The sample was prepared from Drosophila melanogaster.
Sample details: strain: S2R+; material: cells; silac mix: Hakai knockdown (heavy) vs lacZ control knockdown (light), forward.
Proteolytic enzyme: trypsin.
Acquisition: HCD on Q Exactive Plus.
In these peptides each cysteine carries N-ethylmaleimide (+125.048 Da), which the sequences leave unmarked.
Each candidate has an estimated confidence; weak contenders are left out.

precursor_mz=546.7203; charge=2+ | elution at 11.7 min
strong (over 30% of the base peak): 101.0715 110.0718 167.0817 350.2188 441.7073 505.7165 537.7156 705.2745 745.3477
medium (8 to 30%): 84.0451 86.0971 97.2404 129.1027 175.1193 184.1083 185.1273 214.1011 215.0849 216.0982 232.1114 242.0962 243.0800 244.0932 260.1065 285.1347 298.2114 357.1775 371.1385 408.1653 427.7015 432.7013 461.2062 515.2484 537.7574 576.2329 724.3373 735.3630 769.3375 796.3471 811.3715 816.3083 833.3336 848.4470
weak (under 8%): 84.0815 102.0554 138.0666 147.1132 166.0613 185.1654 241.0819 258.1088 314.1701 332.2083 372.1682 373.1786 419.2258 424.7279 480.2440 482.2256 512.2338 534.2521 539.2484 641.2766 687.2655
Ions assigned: y1 +R[Label:13C(6)15N(4)] at 185.1273; y2 +E at 314.1701; y3 +M[Oxidation] at 461.2062; y4 +D at 576.2329; y5 +E at 705.2745; y6 +Q at 833.3336; b2 +QM at 260.1065; y4-CH4SO at 512.2338; y5-CH4SO at 641.2766; y5-H2O at 687.2655; y6-CH4SO at 769.3375; y6-NH3 at 816.3083; y6-H2O^2 at 408.1653; b2-H2O at 242.0962; b2-NH3 at 243.0800; b3-NH3 at 371.1385; a1 at 101.0715; a2 at 232.1114; p-H2O^2 at 537.7156; imm E-H2O at 84.0451; imm E at 102.0554
Suggested sequence: QMQEDM[Oxidation]ER[Label:13C(6)15N(4)] (prob. 99%)
Molecular formula: C34[13C]6H67N9[15N]4O18S2
Theoretical neutral mass: 1091.4251 Da
Matched intensity: 38%
Observed mass: 1091.426 Da
Stretches of unproven order: Q1-M2